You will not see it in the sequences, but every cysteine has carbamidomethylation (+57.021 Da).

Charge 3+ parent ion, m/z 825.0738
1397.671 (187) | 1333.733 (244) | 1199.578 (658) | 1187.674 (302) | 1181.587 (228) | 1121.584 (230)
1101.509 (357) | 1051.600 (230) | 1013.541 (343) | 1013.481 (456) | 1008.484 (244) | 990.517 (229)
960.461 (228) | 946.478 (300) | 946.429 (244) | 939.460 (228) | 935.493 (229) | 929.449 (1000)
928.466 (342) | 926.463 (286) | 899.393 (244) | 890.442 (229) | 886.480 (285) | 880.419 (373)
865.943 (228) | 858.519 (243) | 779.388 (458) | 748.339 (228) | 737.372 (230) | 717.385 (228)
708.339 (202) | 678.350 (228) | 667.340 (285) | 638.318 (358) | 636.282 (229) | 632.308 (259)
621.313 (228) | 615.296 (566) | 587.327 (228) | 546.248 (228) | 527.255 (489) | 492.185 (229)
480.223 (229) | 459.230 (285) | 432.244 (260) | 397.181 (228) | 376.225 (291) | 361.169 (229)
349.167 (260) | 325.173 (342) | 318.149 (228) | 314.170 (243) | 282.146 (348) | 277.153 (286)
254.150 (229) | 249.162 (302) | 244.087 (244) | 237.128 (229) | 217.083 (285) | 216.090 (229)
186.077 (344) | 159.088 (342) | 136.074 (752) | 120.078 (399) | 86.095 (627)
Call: YLVVNDNQISQWSFFNELEK
Assignment confidence: good
PTMs: none | Elemental formula: C114H165N27O35 | Theoretical neutral mass: 2472.1961 Da | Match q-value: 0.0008 | Source protein: Tubulin-specific chaperone E (TBCE, Q15813) | Protein positions: 311-330 | Protein's organism: Homo sapiens | Measured neutral mass: 2472.200 Da | Order not shown by the fragments: Y1-L2, V4-Q8, I9-Q11, F15-K20
Labelled peaks: b8-NH3 at 929.449, imm Y at 136.074, y9 at 1199.578, imm L/I at 86.095, y5-NH3 at 615.296, y6 at 779.388, y8 at 1013.481, b8-H2O at 928.466, a2 at 249.162, b8 at 946.478, b3 at 376.225, b2 at 277.153, y7 at 926.463

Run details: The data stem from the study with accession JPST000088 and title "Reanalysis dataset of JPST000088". The sample derives from Homo sapiens. The enzyme used for digestion was trypsin. The experiment used TripleTOF 5600 as its mass spectrometer.